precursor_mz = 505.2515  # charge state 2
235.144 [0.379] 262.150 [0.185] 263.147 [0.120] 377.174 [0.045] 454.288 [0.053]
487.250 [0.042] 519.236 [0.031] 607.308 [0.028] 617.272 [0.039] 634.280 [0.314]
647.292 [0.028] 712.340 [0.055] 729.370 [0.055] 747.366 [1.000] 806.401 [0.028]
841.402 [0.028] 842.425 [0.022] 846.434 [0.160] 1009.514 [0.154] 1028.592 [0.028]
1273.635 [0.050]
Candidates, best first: {"YVLQEDSR": "99%"}
Modified residues: none; Molecular formula: C43H68N12O16; Cleavages seen: 5 of 7; Protein match: Vitellogenin-A1 (LOC108714181, A0A1L8GLM1); Taxon: Xenopus laevis
Marked peaks:
235.144 [0.379] [a(2)] 262.150 [0.185] [y(2)] 263.147 [0.120] [?] 377.174 [0.045] [y(3)] 454.288 [0.053] [?]
487.250 [0.042] [b(4)-NH3] 519.236 [0.031] [?] 607.308 [0.028] [?] 617.272 [0.039] [?] 634.280 [0.314] [y(5)]
647.292 [0.028] [?] 712.340 [0.055] [?] 729.370 [0.055] [?] 747.366 [1.000] [y(6)] 806.401 [0.028] [?]
841.402 [0.028] [?] 842.425 [0.022] [?] 846.434 [0.160] [y(7)] 1009.514 [0.154] [?] 1028.592 [0.028] [?]
1273.635 [0.050] [?]

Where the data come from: Material from Xenopus laevis was analysed. Protein cleavage by trypsin. The measurements were made on TripleTOF 4600.